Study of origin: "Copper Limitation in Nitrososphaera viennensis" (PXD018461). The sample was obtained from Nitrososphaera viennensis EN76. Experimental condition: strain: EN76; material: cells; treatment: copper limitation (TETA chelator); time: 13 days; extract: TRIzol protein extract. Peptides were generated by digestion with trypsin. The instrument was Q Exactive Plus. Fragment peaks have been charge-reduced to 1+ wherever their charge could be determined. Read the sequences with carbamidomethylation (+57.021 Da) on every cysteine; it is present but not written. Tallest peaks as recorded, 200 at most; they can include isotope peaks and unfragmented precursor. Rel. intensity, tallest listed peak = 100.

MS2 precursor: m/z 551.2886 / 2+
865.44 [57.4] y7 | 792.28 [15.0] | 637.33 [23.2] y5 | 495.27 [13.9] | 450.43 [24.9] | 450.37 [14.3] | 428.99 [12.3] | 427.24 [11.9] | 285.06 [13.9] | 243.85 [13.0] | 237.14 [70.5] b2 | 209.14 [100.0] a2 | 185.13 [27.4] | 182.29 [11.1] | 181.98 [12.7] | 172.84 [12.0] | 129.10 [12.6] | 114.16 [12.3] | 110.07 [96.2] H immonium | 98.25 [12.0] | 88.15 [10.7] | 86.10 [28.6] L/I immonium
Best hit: HVLDYEIGR (0.90)
Monoisotopic mass: 1100.5615 Da; Intensity explained: 62%; Bond coverage: 2 of 8; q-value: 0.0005; Neutral mass: 1100.563 Da; Order not fixed by the main ion series: H1-V2, L3-D4, Y5-R9